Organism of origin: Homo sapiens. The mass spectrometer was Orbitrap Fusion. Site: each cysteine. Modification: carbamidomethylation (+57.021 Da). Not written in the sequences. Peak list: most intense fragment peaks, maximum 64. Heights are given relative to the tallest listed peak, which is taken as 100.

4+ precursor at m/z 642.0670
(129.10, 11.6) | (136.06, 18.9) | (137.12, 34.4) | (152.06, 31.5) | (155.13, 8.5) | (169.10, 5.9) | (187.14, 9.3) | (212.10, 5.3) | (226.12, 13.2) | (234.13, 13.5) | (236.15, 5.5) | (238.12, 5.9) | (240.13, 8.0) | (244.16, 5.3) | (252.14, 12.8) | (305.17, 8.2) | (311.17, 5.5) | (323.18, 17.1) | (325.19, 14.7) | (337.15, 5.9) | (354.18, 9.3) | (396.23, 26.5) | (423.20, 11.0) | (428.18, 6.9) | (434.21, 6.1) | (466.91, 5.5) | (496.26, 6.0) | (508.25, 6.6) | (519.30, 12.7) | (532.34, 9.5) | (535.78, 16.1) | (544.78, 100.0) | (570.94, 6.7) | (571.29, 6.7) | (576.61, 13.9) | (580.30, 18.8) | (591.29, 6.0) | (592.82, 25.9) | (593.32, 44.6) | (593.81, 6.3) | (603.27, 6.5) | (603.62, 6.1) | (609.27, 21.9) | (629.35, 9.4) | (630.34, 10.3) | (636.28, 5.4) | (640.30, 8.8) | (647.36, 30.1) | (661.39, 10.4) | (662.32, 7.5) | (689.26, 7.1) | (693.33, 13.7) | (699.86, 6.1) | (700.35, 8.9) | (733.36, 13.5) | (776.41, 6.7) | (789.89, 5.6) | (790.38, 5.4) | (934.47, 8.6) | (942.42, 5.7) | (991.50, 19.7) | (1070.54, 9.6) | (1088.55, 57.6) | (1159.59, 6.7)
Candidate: DK(+8.01)APVQPQQS(+79.97)PAAAPGGTDEK(+8.01)PSGK(+8.01)
Match confidence: 99%
Other candidates: none in contention
PTMs: a heavy SILAC label on K2, phosphorylation on S10, a heavy SILAC label on K21 and a heavy SILAC label on K25 | Molecular formula: C86[13C]18H170N25[15N]6O41P | Theoretical neutral mass: 2564.2334 Da | Source protein: 26S proteasome non-ATPase regulatory subunit 2 (PSMD2, Q13200) | Residues: 7-31 | Precursor neutral mass: 2564.239 Da | Order not shown by the fragments: D1-K2, P4-V5, P7-S10, P11-A13, G17-T18, P22-G24
Ions assigned: 544.78 -> y11^2+; 1088.55 -> y11; 137.12 -> y1-H2O; 647.36 -> b6; 396.23 -> y4; 991.50 -> y10; 580.30 -> y12^2+; 323.18 -> b3; 535.78 -> y11-H2O^2+; 325.19 -> int PVQ; 234.13 -> b2-H2O; 226.12 -> int QP; 252.14 -> b2; 519.30 -> b5; 661.39 -> y6; 630.34 -> b6-NH3; 1070.54 -> y11-H2O; 532.34 -> y5; 629.35 -> b6-H2O; 354.18 -> int QPQ; 640.30 -> y19^3+; 934.47 -> y9; 155.13 -> y1; 305.17 -> b3-H2O; 240.13 -> int PAA; 689.26 -> int PQQS(+79.97)PA; 428.18 -> int PGGTD; 1159.59 -> y12; 571.29 -> y12-H2O^2+; 776.41 -> y7; 699.86 -> y15^2+; 496.26 -> y10^2+; 169.10 -> int AP; 311.17 -> int PAAA; 466.91 -> y15^3+; 212.10 -> int PGG